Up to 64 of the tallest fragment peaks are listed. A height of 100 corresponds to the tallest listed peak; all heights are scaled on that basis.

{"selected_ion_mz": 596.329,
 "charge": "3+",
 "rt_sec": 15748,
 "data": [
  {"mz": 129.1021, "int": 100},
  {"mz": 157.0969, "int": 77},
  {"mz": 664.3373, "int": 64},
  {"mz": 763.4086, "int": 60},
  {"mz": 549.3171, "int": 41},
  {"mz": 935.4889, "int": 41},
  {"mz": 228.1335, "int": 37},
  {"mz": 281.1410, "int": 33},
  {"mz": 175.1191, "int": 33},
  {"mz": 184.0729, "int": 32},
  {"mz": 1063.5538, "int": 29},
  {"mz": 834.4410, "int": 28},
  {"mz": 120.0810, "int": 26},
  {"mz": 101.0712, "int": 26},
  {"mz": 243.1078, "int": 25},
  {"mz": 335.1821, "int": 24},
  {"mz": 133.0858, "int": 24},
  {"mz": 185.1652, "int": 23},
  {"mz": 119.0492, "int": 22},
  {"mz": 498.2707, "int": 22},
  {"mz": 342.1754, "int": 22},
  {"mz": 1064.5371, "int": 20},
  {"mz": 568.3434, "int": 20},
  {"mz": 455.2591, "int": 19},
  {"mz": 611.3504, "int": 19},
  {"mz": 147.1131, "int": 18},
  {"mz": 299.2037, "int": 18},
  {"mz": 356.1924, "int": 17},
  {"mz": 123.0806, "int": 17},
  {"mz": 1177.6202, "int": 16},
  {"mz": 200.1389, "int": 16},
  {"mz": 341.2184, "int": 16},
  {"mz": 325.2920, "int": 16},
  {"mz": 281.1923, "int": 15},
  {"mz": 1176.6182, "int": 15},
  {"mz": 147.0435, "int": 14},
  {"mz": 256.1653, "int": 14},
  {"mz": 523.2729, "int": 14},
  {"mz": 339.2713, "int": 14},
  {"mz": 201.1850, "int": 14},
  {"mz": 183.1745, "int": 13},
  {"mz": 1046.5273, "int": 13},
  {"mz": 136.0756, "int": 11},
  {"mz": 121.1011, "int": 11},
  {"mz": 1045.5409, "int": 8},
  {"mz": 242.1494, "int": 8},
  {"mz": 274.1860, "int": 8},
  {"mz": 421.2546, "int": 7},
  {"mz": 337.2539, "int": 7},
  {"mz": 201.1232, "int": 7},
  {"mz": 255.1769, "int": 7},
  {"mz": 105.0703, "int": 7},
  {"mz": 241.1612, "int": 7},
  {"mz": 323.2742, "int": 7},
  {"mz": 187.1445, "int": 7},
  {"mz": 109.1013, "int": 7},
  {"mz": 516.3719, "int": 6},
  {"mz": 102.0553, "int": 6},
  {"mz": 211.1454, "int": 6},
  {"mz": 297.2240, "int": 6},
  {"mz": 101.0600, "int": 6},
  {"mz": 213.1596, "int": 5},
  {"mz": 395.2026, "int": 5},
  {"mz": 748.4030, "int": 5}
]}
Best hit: (+43.01)-LVQNIIQTAVDQFVR [99%]
Mods: carbamylation on the N-terminus | Chemical formula: C79H131N23O24 | Calculated mass: 1785.9737 Da | Matched intensity: 64% | Backbone bonds with an ion: 13 of 14 | From protein: A-kinase anchor protein 12 (AKAP12, Q02952) | Neutral mass: 1785.965 Da | Residues whose order the peaks leave open: Q3-N4
Marked peaks: Imm-Q = 101.0712, Imm-F = 120.0810, a_1 = 129.1021, b_1 = 157.0969, y_1 = 175.1191, internal VQ-CO = 200.1389, internal VQ = 228.1335, internal IQ = 242.1494, internal QN = 243.1078, b_2 = 256.1653, y_2 = 274.1860, internal NII = 341.2184, internal VQN = 342.1754, internal QNI = 356.1924, y_3 = 421.2546, internal VQNI = 455.2591, b_4 = 498.2707, y_9-H2O 2+ = 523.2729, y_4 = 549.3171, b_5 = 611.3504, y_5 = 664.3373, y_6 = 763.4086, y_7 = 834.4410, y_8 = 935.4889, y_9-H2O = 1045.5409, y_9-NH3 = 1046.5273, y_9 = 1063.5538, y_10 = 1176.6182, y_10 isotope = 1177.6202

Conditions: The sample under study is from Homo sapiens. Recorded for this sample: material: cell line; strain: TYKNUCP. Digestion enzyme: trypsin. The data were collected using HCD fragmentation.